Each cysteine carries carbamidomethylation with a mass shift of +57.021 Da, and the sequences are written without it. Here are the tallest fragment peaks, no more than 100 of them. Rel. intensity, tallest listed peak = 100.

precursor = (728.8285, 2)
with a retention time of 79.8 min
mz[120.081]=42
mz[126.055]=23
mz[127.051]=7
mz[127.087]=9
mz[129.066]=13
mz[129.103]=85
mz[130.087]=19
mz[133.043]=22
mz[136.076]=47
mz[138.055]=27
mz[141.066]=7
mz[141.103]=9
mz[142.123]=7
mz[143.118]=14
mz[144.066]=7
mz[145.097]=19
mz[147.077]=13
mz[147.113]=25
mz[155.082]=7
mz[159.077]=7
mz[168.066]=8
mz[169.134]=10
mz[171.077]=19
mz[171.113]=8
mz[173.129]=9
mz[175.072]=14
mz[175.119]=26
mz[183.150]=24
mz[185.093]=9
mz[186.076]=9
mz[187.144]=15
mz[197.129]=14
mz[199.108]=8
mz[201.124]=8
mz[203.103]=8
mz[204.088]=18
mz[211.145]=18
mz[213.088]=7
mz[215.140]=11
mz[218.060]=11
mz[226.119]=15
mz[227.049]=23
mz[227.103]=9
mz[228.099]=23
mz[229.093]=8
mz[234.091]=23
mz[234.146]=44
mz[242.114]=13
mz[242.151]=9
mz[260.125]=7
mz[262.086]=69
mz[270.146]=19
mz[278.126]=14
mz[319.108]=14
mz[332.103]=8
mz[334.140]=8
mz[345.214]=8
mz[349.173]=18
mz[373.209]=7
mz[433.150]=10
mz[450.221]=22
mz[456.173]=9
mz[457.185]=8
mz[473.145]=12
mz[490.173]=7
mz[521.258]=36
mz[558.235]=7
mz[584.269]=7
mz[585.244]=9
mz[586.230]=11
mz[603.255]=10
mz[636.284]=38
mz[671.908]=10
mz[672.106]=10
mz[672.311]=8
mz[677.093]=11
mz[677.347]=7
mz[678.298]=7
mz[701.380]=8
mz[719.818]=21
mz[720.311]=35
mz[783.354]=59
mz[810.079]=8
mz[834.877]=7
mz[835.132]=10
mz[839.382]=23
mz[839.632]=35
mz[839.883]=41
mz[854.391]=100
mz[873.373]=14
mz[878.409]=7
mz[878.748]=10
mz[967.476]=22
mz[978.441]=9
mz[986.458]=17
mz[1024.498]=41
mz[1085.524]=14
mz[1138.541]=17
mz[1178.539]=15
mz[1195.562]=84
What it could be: {"TCGNGLAFDATDSK": "very high"}
Modified residues: only the fixed ones | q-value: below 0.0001 | Source protein: Gasp (733010, Q1HPN5) | Protein positions: 52-65 | Protein's organism: Bombyx mori | Precursor neutral mass: 1455.642 Da | Residues whose order the peaks leave open: none
Fragment assignments: immonium F = 120.081, y_1-H2O = 129.103, y_1-NH3 = 130.087, immonium C(cam) = 133.043, internal GL-CO = 143.118, y_1 = 147.113, internal GL = 171.113, internal CG = 218.060, internal GNG = 229.093, a_2 = 234.091, y_2 = 234.146, internal GLA = 242.151, b_2 = 262.086, b_3 = 319.108, internal CGN = 332.103, internal AFD = 334.140, y_3 = 349.173, b_4 = 433.150, y_4 = 450.221, b_5-NH3 = 473.145, b_5 = 490.173, y_5 = 521.258, b_6-H2O = 585.244, b_6-NH3 = 586.230, b_6 = 603.255, y_6 = 636.284, y_13²⁺ = 678.298, parent-H2O²⁺ = 719.818, parent-NH3²⁺ = 720.311, y_7 = 783.354, y_8 = 854.391, y_9 = 967.476, y_10 = 1024.498, y_11 = 1138.541, y_12-NH3 = 1178.539, y_12 = 1195.562

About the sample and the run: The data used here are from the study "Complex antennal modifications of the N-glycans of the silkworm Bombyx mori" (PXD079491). Organism(s): Bombyx mori. Recorded for this sample: extract: HILIC glycopeptide enrichment, trypsin in-solution digest. Digestion of the proteins employed trypsin. The measurements used Q Exactive HF as the mass spectrometer and HCD for fragmentation.